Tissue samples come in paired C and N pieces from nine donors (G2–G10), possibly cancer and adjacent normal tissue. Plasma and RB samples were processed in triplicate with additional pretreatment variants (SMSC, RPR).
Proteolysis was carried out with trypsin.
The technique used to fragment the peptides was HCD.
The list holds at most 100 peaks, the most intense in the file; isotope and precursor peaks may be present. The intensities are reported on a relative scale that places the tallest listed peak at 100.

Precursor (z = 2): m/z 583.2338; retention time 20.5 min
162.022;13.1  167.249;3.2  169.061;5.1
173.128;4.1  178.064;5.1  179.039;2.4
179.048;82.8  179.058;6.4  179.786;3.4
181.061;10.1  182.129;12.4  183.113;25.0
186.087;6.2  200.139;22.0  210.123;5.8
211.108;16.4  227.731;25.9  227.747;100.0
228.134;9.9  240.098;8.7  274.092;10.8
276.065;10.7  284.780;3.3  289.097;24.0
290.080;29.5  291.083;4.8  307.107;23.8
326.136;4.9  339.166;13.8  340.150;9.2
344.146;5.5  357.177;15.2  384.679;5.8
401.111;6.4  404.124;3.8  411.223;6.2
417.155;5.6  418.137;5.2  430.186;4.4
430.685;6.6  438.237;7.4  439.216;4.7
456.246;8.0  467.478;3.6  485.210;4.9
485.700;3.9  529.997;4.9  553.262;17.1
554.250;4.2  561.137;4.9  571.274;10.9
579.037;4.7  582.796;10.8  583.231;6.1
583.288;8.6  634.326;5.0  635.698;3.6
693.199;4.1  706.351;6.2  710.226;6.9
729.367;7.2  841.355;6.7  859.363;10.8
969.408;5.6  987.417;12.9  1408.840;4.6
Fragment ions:
  179.05 y1+
  290.08 y2-NH3+
  289.10 y2-H2O+
  307.11 y2+
  200.14 a2+
  553.26 b5-H2O+
  211.11 b2-NH3+
  357.18 b3+
  339.17 b3-H2O+
  987.42 b8+
  571.27 b5+
  859.36 b7+
  276.07 internal DC[Carbamidomethyl]
  228.13 b2+
  340.15 b3-NH3+
  456.25 b4+
  438.24 b4-H2O+
  710.23 y5+
  841.36 b7-H2O+
  583.23 precursor++
  210.12 b2-H2O+
  417.16 y3-H2O+
  969.41 b8-H2O+
  344.15 internal EVD
  418.14 y3-NH3+
  326.14 internal EVD-H2O
  291.08 y2-NH3+ iso1
  439.22 b4-NH3+
  554.25 b5-NH3+
  693.20 y5-NH3+
  404.12 internal DC[Carbamidomethyl]Q
Match: QVEVDC[Carbamidomethyl]QQC[Carbamidomethyl]
Confidence in the match: near certain
Formula: C44H72N14O19S2
Precursor error: -0.8 ppm
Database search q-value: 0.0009
Neutral mass: 1164.453 Da
Specificity: one end was not made by the enzyme